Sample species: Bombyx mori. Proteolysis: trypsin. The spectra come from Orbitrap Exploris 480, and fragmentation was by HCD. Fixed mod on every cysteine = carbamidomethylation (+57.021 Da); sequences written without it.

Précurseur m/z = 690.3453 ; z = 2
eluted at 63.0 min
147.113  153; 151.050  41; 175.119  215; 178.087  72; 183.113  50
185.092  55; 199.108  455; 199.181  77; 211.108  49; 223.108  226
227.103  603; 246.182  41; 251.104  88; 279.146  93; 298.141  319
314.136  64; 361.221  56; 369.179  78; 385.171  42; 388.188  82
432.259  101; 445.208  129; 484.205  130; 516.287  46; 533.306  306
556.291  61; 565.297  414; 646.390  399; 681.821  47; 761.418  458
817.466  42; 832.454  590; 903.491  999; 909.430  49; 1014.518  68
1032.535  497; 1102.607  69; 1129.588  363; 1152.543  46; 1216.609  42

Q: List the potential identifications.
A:
* YSPEAADITASVR [confident]

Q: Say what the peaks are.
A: y1 175.119, internal SP 185.092, internal PE-CO 199.108, a2 223.108, internal PE 227.103, b2 251.104, internal PEA 298.141, internal SPE 314.136, y3 361.221, internal PEAA 369.179, internal SPEA 385.171, y4 432.259, internal PEAAD 484.205, y5 533.306, y11-H2O++ 556.291, y11++ 565.297, y6 646.390, y7 761.418, y8 832.454, y9 903.491, y10-H2O 1014.518, y10 1032.535, y11 1129.588

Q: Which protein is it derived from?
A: RUN and FYVE domain-containing protein 2 (A0A8R2C894), residues 166 to 178 (not unique: other genes encoding it, 4).

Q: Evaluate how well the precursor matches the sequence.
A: That is an error of +2.3 ppm, since the calculated m/z is 690.3437.